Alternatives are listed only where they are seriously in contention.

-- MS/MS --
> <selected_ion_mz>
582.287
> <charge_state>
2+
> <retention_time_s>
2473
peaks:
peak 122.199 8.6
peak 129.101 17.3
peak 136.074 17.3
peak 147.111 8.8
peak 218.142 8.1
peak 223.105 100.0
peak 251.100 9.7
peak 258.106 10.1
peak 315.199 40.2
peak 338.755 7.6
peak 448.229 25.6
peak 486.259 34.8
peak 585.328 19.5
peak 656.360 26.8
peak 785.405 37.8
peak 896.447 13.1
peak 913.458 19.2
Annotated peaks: y(1)-H2O at 129.101, immonium Y at 136.074, y(1) at 147.111, a(2) at 223.105, b(2) at 251.100, QE internal at 258.106, y(3) at 315.199, y(9)-H2O 2+ at 448.229, y(5) at 486.259, y(6) at 585.328, y(7) at 656.360, y(8) at 785.405, y(9)-NH3 at 896.447, y(9) at 913.458
Sequences that fit: {"SYQEAVGNPAK": 0.99}
PTMs: none | Matched intensity: 94% | Bond coverage: 7 of 10 | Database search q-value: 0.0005 | Precursor neutral mass: 1162.559 Da | Order not fixed by the main ion series: S1-Y2, G7-N8, P9-A10

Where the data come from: Recorded for this sample: organism: Nicotiana benthamiana. enzyme=trypsin. Setup: Orbitrap Exploris 480, HCD.